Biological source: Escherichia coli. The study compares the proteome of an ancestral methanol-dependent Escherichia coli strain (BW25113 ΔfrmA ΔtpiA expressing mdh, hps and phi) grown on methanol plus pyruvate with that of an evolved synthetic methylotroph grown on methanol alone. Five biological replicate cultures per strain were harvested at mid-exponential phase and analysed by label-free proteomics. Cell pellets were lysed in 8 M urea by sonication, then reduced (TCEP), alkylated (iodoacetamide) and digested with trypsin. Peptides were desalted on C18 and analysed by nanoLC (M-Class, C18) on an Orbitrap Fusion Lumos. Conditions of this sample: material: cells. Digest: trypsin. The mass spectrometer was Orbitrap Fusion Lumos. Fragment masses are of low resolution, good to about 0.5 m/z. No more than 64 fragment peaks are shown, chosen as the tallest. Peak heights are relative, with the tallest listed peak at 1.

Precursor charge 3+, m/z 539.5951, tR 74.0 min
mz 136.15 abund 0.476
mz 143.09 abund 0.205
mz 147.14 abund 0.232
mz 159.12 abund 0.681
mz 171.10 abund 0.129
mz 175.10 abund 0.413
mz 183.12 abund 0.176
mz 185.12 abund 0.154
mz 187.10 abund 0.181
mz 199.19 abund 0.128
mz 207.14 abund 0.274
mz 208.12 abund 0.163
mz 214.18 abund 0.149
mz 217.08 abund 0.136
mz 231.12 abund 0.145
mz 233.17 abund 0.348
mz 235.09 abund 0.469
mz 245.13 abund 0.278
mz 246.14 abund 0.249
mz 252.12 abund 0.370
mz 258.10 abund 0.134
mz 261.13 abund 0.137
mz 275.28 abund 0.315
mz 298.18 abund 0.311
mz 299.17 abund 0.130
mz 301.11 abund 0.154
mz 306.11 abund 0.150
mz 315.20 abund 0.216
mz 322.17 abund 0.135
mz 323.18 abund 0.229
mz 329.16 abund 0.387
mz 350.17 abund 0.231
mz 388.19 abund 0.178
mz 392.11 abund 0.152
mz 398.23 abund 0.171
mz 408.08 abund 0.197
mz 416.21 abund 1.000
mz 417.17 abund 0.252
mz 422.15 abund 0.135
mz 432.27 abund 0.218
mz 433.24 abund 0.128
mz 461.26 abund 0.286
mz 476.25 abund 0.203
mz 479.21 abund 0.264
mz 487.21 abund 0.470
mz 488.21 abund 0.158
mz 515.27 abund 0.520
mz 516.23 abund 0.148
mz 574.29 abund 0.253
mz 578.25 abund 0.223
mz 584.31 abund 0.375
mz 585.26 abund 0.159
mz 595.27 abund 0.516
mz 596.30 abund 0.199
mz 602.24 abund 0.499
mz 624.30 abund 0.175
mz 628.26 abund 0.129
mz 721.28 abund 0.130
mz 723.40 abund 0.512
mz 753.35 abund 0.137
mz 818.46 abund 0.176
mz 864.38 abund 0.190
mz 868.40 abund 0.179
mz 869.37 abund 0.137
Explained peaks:
- 136.15: immonium Y
- 147.14: y1
- 159.12: immonium W
- 214.18: b2
- 231.12: y3^2
- 258.10: b5^2 or y2-NH3
- 275.28: y2
- 329.16: b3
- 388.19: a4
- 398.23: b4-H2O
- 416.21: b4
- 417.17: b4 M+1
- 461.26: y3
- 515.27: b5
- 516.23: b5 M+1
- 584.31: b6-H2O
- 585.26: b6-H2O M+1
- 602.24: b6
- 624.30: y4
- 753.35: y5
- 864.38: b8
- 868.40: y6
Top hit: RGDSVSFDEYWKK [very high, 99%]
Modified residues: none
Mass error: +0.2 ppm
Backbone bonds with an ion: 11 of 12
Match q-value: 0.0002
Measured neutral mass: 1615.763 Da